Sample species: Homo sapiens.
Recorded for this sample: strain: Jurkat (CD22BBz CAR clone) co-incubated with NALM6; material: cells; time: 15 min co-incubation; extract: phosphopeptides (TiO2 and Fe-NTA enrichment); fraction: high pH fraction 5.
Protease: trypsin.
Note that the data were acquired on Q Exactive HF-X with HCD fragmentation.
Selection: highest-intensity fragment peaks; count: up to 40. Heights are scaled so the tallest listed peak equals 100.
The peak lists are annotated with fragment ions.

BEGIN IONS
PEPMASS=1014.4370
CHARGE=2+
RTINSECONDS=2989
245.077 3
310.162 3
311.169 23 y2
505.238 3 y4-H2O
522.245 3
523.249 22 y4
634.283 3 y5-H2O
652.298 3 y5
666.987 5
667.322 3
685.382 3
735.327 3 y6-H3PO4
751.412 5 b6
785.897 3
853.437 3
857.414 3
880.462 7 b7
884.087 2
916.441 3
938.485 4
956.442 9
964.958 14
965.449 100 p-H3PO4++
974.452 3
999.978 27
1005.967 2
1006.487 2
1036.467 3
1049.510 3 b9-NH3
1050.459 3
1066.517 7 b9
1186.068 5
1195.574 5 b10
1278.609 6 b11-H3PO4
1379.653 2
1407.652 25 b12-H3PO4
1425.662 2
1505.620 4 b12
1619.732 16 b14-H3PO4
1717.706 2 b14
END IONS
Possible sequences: {"R[Label:13C(6)]AFQLEEGEET[Phospho]EPDC[Carbamidomethyl]K[Label:2H(4)]": 0.90}
Mods: a heavy SILAC label on R1, phosphorylation on T11, carbamidomethylation on C15 and a SILAC label on K16
Monoisotopic mass: 2026.8588 Da
Error: +0.3 ppm
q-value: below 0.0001
Source protein: Coilin (COIL, P38432)
Protein positions: 112-127
Residues the ladder does not order: R1-E6, G8-E9, P13-D14, C15-K16